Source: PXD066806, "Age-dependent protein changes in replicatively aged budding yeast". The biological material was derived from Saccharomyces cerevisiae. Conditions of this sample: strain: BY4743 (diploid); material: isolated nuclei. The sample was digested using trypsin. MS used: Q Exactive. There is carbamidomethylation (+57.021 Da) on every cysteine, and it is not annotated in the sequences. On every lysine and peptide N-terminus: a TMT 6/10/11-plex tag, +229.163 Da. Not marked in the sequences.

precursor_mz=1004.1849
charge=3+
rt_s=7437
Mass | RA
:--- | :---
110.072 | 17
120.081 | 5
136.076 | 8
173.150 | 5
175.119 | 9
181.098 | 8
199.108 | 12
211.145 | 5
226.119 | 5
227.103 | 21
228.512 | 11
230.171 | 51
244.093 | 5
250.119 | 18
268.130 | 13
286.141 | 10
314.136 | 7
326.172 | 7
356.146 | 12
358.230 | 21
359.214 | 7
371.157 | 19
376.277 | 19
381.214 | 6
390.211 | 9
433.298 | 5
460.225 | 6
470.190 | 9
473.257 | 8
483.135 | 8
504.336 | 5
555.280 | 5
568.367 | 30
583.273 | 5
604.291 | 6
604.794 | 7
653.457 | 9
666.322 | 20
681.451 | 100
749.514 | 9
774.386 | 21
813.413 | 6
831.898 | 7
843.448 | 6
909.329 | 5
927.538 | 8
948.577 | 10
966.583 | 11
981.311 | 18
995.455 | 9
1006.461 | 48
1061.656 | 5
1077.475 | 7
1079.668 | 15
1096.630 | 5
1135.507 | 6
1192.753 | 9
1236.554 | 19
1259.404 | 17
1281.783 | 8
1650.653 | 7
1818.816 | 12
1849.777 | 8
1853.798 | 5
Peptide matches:
1) QPLIPTSLIPEENLTEPQDFESQR (prob. 0.99)
Mods: only the fixed ones | Calculated mass: 3009.5498 Da | Matched intensity: 61% | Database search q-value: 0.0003 | Protein: Protein translocation protein SEC63 (SEC63, P14906) | Residues: 462-485 | Taxon: Saccharomyces cerevisiae | Neutral mass: 3009.533 Da
Peaks accounted for:
  120.081 imm(F)
  175.119 y1
  181.098 int PT-H2O
  199.108 int PT
  211.145 int PL
  226.119 int PQ
  227.103 int PE
  230.171 whole tag
  244.093 int EN
  268.130 int PTS-H2O
  286.141 int PTS
  356.146 int PEE
  358.230 b1
  390.211 y3
  470.190 int PEEN
  568.367 b3
  583.273 int PEENL
  653.457 a4
  666.322 y5
  681.451 b4
  948.577 b7-H2O
  966.583 b7
  1006.461 y8
  1061.656 b8-H2O
  1079.668 b8
  1135.507 y9
  1192.753 b9
  1236.554 y10
  1818.816 y15